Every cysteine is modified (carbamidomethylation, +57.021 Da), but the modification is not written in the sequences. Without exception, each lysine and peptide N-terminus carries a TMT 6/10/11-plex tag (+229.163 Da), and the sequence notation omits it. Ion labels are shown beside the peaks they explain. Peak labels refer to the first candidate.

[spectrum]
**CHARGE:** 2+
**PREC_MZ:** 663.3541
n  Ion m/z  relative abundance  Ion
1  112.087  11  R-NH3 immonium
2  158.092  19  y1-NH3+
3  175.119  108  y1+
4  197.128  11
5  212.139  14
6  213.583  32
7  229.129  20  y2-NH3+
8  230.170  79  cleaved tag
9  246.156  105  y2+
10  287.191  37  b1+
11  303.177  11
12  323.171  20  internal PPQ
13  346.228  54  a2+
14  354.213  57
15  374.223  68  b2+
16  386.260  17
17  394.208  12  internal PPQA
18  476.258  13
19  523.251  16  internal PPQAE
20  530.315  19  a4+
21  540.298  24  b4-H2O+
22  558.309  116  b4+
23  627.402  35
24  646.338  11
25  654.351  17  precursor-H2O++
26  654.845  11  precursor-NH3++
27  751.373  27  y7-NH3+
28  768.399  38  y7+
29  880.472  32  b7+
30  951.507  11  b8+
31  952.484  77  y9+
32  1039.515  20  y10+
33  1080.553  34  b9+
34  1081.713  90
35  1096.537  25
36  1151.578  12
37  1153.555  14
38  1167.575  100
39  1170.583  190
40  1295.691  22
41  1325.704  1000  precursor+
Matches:
* GSPSPPQAEAR: confident, 99%
Modified residues: only the fixed ones; Chemical formula: C53[13C]4H93N16[15N]O19; Calculated monoisotopic mass: 1324.6938 Da; Share of listed intensity explained: 75%; Cleavages seen: 7 of 10; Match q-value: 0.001; From protein: SH3KBP1-binding protein 1 (SHKBP1, Q8TBC3); Position in protein: 646-656; Species: Homo sapiens; Neutral mass: 1324.694 Da; Residues the ladder does not order: P3-S4, P5-Q7

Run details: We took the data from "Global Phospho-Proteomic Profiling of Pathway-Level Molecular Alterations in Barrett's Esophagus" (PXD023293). Material from Homo sapiens was analysed. The sample: material: esophageal biopsy; multiplexed: Barrett's esophagus, paired adjacent normal and non-Barrett's control biopsies. The protease used was trypsin. Acquisition was done on Q Exactive HF-X. Note that fragments of known charge are reported as if singly charged.